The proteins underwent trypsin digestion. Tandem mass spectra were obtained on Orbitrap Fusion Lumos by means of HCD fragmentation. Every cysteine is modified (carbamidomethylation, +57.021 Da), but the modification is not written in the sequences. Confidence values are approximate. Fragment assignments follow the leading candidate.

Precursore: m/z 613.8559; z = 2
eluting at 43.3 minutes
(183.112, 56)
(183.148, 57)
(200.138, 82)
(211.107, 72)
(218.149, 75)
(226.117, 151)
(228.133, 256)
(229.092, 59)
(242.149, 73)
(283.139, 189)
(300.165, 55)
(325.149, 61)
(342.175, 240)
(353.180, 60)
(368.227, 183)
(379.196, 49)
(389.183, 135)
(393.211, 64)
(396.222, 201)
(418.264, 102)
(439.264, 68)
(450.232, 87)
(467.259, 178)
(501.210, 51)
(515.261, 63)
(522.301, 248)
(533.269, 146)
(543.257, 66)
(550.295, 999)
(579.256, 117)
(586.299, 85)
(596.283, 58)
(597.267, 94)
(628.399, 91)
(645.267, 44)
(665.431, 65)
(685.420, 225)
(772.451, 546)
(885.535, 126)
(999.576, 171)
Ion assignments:
200.138  a2
211.107  b2-NH3
218.149  y2
228.133  b2
325.149  b3-NH3
342.175  b3
418.264  y4
628.399  y6
685.420  y7
772.451  y8
885.535  y9
999.576  y10
Putative peptide: LNNLSGPISIAK, probability 0.99
Elemental formula: C54H95N15O17 | Monoisotopic mass: 1225.7030 Da | Error: -4.7 ppm | Cleavages seen: 7 of 11 | Residues the ladder does not order: L1-N2, P7-I8, S9-I10, A11-K12